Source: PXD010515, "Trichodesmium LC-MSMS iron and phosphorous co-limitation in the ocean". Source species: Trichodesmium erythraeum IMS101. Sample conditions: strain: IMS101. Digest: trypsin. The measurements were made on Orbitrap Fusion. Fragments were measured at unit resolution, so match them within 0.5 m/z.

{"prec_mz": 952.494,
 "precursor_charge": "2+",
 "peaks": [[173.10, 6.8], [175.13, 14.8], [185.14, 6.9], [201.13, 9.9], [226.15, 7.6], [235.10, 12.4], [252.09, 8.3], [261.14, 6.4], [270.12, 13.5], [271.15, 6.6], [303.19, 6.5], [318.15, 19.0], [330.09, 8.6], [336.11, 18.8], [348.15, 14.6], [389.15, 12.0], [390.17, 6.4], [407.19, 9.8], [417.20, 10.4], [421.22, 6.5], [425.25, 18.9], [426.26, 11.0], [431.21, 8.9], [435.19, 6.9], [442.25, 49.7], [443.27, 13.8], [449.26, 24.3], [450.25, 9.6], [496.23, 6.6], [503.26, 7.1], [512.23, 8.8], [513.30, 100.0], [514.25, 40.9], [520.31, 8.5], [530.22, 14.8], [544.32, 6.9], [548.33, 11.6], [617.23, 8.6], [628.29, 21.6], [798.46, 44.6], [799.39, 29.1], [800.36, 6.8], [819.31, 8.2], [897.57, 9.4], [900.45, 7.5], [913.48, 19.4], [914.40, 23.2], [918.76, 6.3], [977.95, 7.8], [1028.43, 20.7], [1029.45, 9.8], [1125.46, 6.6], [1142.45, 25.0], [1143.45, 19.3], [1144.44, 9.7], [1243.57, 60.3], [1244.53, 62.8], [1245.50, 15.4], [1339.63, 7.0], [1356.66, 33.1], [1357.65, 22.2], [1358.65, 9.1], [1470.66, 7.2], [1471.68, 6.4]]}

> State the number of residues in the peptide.
The peptide has 18 residues.

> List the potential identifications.
VTSFLITNDDGIDAPGIR
Chance of being right: 95%

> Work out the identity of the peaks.
173.10 a2 | 175.13 y1 | 201.13 b2 | 270.12 b3-H2O or y2-H2O | 407.19 a4 | 417.20 b4-H2O | 425.25 y4-NH3 | 435.19 b4 | 442.25 y4 | 443.27 y4 iso1 | 496.23 y5-NH3 | 513.30 y5 | 514.25 y5 iso1 | 520.31 a5 | 530.22 b5-H2O | 548.33 b5 | 628.29 y6 | 798.46 y8 | 799.39 y8 iso1 | 913.48 y9 | 1028.43 y10 | 1029.45 y10 iso1 | 1125.46 y11-NH3 | 1142.45 y11 | 1143.45 y11 iso1 | 1243.57 y12 | 1339.63 y13-NH3 | 1356.66 y13 | 1357.65 y13 iso1